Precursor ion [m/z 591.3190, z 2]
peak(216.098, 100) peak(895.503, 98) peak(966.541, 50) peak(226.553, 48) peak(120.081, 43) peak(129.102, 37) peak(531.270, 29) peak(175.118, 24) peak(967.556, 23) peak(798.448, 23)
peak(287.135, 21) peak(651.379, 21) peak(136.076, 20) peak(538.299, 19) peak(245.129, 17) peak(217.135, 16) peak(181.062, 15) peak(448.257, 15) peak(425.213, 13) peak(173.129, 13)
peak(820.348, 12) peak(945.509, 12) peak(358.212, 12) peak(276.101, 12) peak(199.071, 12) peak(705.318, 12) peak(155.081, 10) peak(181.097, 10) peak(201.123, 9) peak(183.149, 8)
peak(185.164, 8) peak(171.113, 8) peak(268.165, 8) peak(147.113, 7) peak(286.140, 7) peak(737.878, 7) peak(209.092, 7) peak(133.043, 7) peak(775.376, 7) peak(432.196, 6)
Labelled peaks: {"120.081": "imm(F)", "136.076": "imm(Y)", "173.129": "int(IS-28)", "175.118": "y1", "199.071": "b2-17", "201.123": "int(IS)", "216.098": "b2", "217.135": "int(PF-28)", "245.129": "int(PF)", "287.135": "b3", "358.212": "int(PFL)", "425.213": "y3", "448.257": "y7^2", "538.299": "y4", "651.379": "y5", "798.448": "y6", "895.503": "y7", "966.541": "y8"}
Leading candidate: SQAPFLISYR
Posterior probability: 0.50
Other candidates: SQAPFLLSYR, probability 0.50
The I/L forms fit the peaks equally well.

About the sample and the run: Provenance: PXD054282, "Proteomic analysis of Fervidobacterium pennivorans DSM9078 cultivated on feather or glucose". Sample species: Fervidobacterium pennivorans DSM 9078. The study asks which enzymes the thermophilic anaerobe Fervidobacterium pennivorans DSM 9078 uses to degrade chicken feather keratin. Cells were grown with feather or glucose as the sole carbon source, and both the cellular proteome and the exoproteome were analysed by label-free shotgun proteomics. The sample: strain: DSM 9078; genome: CP003260. Enzymatic digestion was performed using trypsin. Instrument: Orbitrap Exploris 480.